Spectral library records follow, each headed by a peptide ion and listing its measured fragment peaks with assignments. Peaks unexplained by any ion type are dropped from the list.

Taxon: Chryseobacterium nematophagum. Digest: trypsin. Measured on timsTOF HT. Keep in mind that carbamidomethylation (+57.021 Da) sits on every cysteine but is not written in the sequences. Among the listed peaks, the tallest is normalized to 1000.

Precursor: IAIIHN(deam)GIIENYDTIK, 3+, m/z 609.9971
-----
417.242 / 174 b8++
709.355 / 749 y12++
720.407 / 219 b7+
735.355 / 369 y6-H2O+
753.377 / 615 y6+
765.893 / 541 y13++
815.481 / 156 b8-H2O+
822.429 / 348 y14++
833.482 / 1000 b8+
857.950 / 140 y15++
858.445 / 165 y15++ 13C
865.400 / 124 y7-NH3+
882.418 / 830 y7+
946.567 / 262 b9+
995.514 / 215 y8+
1626.832 / 371 y14-NH3+
1643.871 / 740 y14+
1696.881 / 439 y15-H2O+
-----
Probability correct: 95%

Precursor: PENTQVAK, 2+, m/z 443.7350
-----
199.108 / 11 a2+
218.151 / 16 y2+
317.219 / 54 y3+
326.146 / 18 internal NTQ-H2O
329.181 / 15 internal TQV
341.144 / 69 b3+
344.156 / 64 internal NTQ
424.182 / 31 b4-H2O+
427.268 / 15 y4-H2O+
428.247 / 19 y4-NH3+
473.198 / 47 internal ENTQ
546.325 / 115 y5+
552.242 / 100 b5-H2O+
553.226 / 21 b5-NH3+
570.253 / 239 b5+
641.323 / 35 a6+
642.358 / 22 y6-H2O+
643.340 / 52 y6-NH3+
651.311 / 32 b6-H2O+
652.295 / 43 b6-NH3+
660.368 / 739 y6+
669.321 / 173 b6+
712.367 / 19 a7+
723.330 / 30 b7-NH3+
740.357 / 44 b7+
771.401 / 82 y7-H2O+
772.386 / 41 y7-NH3+
789.411 / 1000 y7+
886.465 / 876 precursor+
-----
Probability correct: 99%

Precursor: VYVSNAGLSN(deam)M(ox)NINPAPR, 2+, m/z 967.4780
-----
272.172 / 32 y2+
343.213 / 22 y3+
362.205 / 48 b3+
440.263 / 269 y4+
449.243 / 21 b4+
545.268 / 30 b5-H2O+
554.305 / 323 y5+
563.284 / 25 b5+
606.322 / 58 a6+
617.297 / 118 b6-NH3+
634.319 / 145 b6+
667.388 / 41 y6+
674.313 / 37 b7-NH3+
691.342 / 81 b7+
781.428 / 24 y7+
804.429 / 109 b8+
874.444 / 37 b9-NH3+
928.467 / 50 y8+
988.466 / 21 b10-H2O+
1043.495 / 82 y9+
1130.528 / 147 y10+
1243.629 / 42 y11+
1300.633 / 190 y12+
1371.676 / 31 y13+
1485.693 / 47 y14+
1494.706 / 27 b14+
1572.735 / 37 y15+
1573.744 / 180 b15-H2O+
1671.814 / 170 y16+
1933.950 / 1000 precursor+
-----
Probability correct: 99%